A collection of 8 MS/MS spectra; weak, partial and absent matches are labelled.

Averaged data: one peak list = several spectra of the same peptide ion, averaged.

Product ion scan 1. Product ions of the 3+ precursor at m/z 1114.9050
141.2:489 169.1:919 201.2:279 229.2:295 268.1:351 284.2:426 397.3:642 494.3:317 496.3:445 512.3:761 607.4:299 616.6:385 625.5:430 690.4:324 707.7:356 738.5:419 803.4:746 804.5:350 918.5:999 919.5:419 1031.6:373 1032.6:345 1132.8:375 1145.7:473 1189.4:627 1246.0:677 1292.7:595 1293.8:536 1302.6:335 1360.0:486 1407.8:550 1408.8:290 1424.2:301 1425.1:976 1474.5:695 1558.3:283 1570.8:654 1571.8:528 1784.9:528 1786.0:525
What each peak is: 690.4 -> y5, 803.4 -> y6 +L, 918.5 -> y7 +D, 1031.6 -> y8 +I, 1145.7 -> y9 +N, 1292.7 -> y10 +F, 1407.8 -> y11 +D, 1570.8 -> y12 +Y, 1784.9 -> y14 +TL, 1132.8 -> y19++, 1189.4 -> y20++ +I, 1246.0 -> y21++ +L, 1302.6 -> y22++ +I, 1360.0 -> y23++ +D, 1424.2 -> y24++ +E, 1558.3 -> y27++ +PAV, 229.2 -> b2 +LD, 397.3 -> b4 +PA, 496.3 -> b5 +V, 625.5 -> b6 +E, 607.4 -> b6-H2O, 201.2 -> a2, 804.5 -> y6 13C, 919.5 -> y7 13C, 1293.8 -> y10 13C, 1408.8 -> y11 13C, 1571.8 -> y12 13C, 1786.0 -> y14 13C
Hits:
1. LDPAVEDILITAAHVTLYDFNIDLNQWSR	99%
Calculated monoisotopic mass: 3341.6932 Da

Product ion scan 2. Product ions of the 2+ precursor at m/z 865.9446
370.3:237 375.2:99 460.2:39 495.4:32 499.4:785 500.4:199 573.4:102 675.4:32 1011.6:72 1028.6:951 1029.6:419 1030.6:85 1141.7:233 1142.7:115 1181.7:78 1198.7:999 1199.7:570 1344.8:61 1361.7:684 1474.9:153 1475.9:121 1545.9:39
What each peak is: 499.4 -> y5, 1028.6 -> y10, 1141.7 -> y11 +L, 1198.7 -> y12 +G, 1361.7 -> y13 +Y, 1474.9 -> y14 +L, 1545.9 -> y15 +A, 370.3 -> b4, 1011.6 -> y10-NH3, 1181.7 -> y12-NH3, 1344.8 -> y13-NH3, 573.4 -> b6-NH3, 675.4 -> a7, 500.4 -> y5 13C, 1029.6 -> y10 13C, 1142.7 -> y11 13C, 1199.7 -> y12 13C, 1475.9 -> y14 13C
Hits:
1. NAALYGLGENTQPGGIR	90%
Calculated monoisotopic mass: 1729.8747 Da

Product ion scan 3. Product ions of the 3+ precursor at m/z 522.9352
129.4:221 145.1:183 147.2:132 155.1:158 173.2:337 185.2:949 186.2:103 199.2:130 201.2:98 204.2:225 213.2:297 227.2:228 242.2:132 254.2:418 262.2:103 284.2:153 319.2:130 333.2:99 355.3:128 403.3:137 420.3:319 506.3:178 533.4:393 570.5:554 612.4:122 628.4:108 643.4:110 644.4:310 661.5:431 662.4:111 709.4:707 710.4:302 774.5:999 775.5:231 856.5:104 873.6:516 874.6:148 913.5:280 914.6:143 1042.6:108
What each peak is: 147.2 -> y1 +K, 204.2 -> y2 +G, 319.2 -> y3 +D, 612.4 -> y6 +GHV, 709.4 -> y7 +P, 355.3 -> y7++, 856.5 -> y8 +F, 913.5 -> y9 +G, 1042.6 -> y10 +E, 570.5 -> y11++ +P, 213.2 -> b2 +LV, 284.2 -> b3 +A, 185.2 -> a2, 710.4 -> y7 13C, 914.6 -> y9 13C
Hits:
1. LVAGSPEGFPGHVDGK	99%
Calculated monoisotopic mass: 1565.7838 Da

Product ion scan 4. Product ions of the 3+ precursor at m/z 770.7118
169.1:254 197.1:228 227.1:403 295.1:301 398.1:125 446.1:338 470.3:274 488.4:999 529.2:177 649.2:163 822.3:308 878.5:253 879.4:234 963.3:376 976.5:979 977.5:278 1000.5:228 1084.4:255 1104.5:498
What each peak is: 878.5 -> y8, 488.4 -> y9++ +P, 1104.5 -> y10 +E, 295.1 -> b2 +M(+15.99)F, 822.3 -> b6, 529.2 -> y5-H2O, 963.3 -> b8-NH3
Hits:
1. M(+15.99)FYYNSSALLEPTTESSLLK	90%
Calculated monoisotopic mass: 2309.1137 Da

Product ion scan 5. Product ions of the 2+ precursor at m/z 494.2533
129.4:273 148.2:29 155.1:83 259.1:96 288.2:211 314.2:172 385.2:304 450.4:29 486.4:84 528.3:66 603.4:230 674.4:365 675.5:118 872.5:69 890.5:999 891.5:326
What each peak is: 603.4 -> y5, 674.4 -> y6 +A, 890.5 -> y8 +SE, 314.2 -> b3 +PSE, 385.2 -> b4 +A, 259.1 -> y2-NH3, 872.5 -> y8-H2O, 675.5 -> y6 13C, 891.5 -> y8 13C
Hits:
1. PSEAVVEEK	90%
Calculated monoisotopic mass: 986.4920 Da

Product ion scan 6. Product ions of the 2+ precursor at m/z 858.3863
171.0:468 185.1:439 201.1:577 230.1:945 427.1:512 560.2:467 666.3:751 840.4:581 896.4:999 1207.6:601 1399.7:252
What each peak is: 666.3 -> y6, 896.4 -> y8 +DD, 1399.7 -> y13, 560.2 -> b6, 185.1 -> b2-NH3, 427.1 -> b5-H2O
Hits:
1. NSDGADLM(+15.99)DDIVHAAR	90%
Calculated monoisotopic mass: 1714.7581 Da

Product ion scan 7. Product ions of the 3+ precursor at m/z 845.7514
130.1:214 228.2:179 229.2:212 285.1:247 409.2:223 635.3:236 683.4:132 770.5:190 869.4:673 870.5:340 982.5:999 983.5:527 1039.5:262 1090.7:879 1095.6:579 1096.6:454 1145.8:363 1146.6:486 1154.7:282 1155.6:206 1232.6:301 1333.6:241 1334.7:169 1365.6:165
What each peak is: 635.3 -> y5, 869.4 -> y7 +SF, 982.5 -> y8 +L, 1095.6 -> y9 +I, 1232.6 -> y10 +H, 1333.6 -> y11 +T, 1090.7 -> y19++, 770.5 -> y20+++ +Q, 870.5 -> y7 13C, 983.5 -> y8 13C, 1096.6 -> y9 13C, 1334.7 -> y11 13C
Hits:
1. LLQNN(+0.98)SSDSLETHILSFELSMR	40%
2. LLQN(+0.98)NSSDSLETHILSFELSMR	35%
3. LLQ(+0.98)NNSSDSLETHILSFELSMR	10%
Positional isomers that this scan does not fully resolve.

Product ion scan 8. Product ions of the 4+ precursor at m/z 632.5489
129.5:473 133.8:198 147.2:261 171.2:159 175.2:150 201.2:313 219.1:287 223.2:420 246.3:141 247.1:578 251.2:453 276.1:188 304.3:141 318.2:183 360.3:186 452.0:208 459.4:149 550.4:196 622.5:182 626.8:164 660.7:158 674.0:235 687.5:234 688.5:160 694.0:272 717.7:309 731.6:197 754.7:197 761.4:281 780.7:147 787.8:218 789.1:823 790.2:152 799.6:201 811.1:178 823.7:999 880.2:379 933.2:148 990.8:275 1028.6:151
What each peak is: 147.2 -> y1 +K, 246.3 -> y2 +V, 360.3 -> y3 +N, 459.4 -> y4 +V, 687.5 -> y6 +VE, 1028.6 -> y9 +NQV, 789.1 -> y14++, 933.2 -> y16++ +C(+57.02)K, 622.5 -> y16+++, 990.8 -> y17++ +D, 660.7 -> y17+++, 694.0 -> y18+++ +V, 717.7 -> y19+++ +A, 799.6 -> y21+++ +DM, 247.1 -> b2 +MD, 731.6 -> y13-H2O++, 219.1 -> a2, 761.4 -> y20+++ or b20+++
Hits:
1. MDMAVDC(+57.02)KPNEAHNQVVEVNVK	99%
Calculated monoisotopic mass: 2526.1665 Da

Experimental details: The sample material stems from Zea mays. For these spectra the fragmentation method was HCD. Fragments were measured at unit resolution, so match them within 0.5 m/z.